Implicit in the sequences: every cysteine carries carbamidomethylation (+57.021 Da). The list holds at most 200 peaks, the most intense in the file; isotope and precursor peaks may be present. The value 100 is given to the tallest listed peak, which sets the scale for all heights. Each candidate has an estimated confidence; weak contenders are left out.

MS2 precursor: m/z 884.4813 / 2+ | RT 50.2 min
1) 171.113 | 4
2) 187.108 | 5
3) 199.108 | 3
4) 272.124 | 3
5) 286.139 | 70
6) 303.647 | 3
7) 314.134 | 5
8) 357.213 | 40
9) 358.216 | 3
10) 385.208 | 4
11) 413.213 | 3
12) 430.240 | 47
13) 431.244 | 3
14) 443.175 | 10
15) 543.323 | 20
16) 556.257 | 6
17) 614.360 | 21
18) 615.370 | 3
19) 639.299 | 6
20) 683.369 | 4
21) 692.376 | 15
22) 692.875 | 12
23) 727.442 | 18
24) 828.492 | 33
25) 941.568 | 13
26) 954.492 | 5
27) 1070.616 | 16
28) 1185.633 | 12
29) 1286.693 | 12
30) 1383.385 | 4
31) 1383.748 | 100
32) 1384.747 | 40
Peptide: IGDVPTDELTLALPASR (0.99)
Modified residues: none; Formula: C77H130N20O27; Calculated monoisotopic mass: 1766.9414 Da; Matched intensity: 93%; Cleavages seen: 11 of 16; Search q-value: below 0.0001; Protein match: Aldose 1-epimerase (RAM_43300, A0A9R0P693); Position in protein: 161-177; Organism: Amycolatopsis mediterranei
Assignments: 1383.748 [y13] | 286.139 [b3] | 430.240 [y4] | 357.213 [a4] | 1384.747 [y13 13C] | 828.492 [y8] | 614.360 [y6] | 543.323 [y5] | 727.442 [y7] | 1070.616 [y10] | 692.376 [y13^2] | 941.568 [y9] | 1286.693 [y12] | 692.875 [y13^2 13C] | 443.175 [internal PTDE] | 556.257 [internal PTDEL] | 314.134 [internal PTD] | 683.369 [y13-18^2] | 385.208 [b4] | 171.113 [b2] | 272.124 [internal GDV] | 199.108 [internal PT] | 358.216 [a4 13C] | 431.244 [y4 13C] | 413.213 [y4-17]

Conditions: Sample species: Amycolatopsis mediterranei S699. Digestion: trypsin. Acquisition instrument: Q Exactive.